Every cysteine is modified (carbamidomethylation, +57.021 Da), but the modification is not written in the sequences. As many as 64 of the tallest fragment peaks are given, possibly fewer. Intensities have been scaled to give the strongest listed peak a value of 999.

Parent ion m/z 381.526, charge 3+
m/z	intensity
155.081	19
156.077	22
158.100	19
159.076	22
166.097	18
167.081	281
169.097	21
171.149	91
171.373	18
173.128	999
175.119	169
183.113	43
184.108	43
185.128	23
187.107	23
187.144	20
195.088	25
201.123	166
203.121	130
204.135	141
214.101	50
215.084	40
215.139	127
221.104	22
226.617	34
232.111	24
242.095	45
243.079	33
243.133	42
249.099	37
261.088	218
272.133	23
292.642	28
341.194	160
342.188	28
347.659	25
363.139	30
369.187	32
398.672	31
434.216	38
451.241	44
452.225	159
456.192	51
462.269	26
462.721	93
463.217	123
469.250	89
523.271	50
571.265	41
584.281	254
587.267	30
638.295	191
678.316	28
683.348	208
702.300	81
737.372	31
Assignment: SLQMVDQHGK
Confidence: confident, 99%
Mods: none
Matched intensity: 54%
Backbone bonds with an ion: 7 of 9
Protein: Chaperone protein ClpB (clpB, Q9HVN5)
Residues: 512-521
Species: Pseudomonas aeruginosa
Ion assignments: 204.135: y2, 341.194: y3, 469.250: y4, 584.281: y5, 292.642: y5++, 683.348: y6, 272.133: y7+++, 201.123: b2, 187.107: y2-NH3, 451.241: y4-H2O, 452.225: y4-NH3, 226.617: y4-NH3++, 462.721: y8-H2O++, 463.217: y8-NH3++, 183.113: b2-H2O, 173.128: a2, 195.088: HG internal

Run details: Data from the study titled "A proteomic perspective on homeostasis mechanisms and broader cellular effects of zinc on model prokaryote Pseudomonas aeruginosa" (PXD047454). Species sampled: Pseudomonas aeruginosa PAO1. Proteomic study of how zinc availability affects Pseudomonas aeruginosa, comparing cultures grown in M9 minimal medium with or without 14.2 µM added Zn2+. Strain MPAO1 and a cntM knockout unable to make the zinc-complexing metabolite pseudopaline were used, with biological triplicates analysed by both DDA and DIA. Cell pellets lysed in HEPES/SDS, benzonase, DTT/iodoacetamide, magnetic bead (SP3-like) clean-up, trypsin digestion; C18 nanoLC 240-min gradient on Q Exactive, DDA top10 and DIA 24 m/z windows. Proteolytic enzyme: trypsin. Measurements were performed with Q Exactive as the instrument.